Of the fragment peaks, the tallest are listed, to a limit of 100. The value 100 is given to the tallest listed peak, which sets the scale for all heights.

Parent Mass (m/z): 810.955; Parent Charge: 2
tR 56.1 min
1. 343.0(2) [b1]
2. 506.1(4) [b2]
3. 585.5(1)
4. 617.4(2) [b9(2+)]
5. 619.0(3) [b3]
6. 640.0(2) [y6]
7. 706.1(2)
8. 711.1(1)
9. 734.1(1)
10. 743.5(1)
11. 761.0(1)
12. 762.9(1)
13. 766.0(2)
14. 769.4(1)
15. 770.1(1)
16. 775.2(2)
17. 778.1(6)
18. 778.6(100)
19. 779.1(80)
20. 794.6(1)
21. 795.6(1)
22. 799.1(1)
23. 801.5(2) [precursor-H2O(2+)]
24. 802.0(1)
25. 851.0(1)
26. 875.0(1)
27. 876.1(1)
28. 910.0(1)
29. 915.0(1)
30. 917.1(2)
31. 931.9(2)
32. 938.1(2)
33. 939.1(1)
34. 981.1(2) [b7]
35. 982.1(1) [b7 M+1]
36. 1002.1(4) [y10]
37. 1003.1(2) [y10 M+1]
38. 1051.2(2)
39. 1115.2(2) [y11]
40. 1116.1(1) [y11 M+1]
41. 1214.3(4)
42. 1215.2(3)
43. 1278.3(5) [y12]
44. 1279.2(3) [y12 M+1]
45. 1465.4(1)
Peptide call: [TMT6plex]-IYISGM[Oxidation]APRPSLA
Confidence: medium, 70%
Runners-up: something unlisted [very low, 30%]

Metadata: The biological source of the sample is Homo sapiens. Capsules decellularized, lysed in SDS, S-trap trypsin digestion, TMT 11-plex labeling, pH 9 reversed-phase step elution by ACN percentage, then low-pH C18 nanoLC on Orbitrap Fusion with MS3 reporter detection. The proteins underwent trypsin digestion. Instrument used: Orbitrap Fusion. Fragmentation used: CID. Expect fragment mass errors of up to 0.5 m/z.